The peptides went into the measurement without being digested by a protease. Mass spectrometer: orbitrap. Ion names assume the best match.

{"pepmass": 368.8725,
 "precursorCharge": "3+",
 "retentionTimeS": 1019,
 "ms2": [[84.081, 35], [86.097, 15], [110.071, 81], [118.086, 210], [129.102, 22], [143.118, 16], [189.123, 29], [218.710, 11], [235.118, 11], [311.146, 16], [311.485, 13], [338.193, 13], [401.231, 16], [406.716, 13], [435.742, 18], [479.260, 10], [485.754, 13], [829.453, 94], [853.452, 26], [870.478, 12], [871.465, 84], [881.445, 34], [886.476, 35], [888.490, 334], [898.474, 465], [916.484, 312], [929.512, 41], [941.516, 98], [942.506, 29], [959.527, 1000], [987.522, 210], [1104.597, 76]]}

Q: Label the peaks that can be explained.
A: 959.527: a10, 898.474: b9-H2O, 888.490: a9, 916.484: b9, 987.522: b10, 118.086: y1, 829.453: b8, 110.071: immonium H, 1104.597: precursor, 189.123: y2, 406.716: b8-NH3++, 338.193: b6++, 485.754: b10-NH3++, 235.118: b2

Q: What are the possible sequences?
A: HPRRGAPGSAV [confident]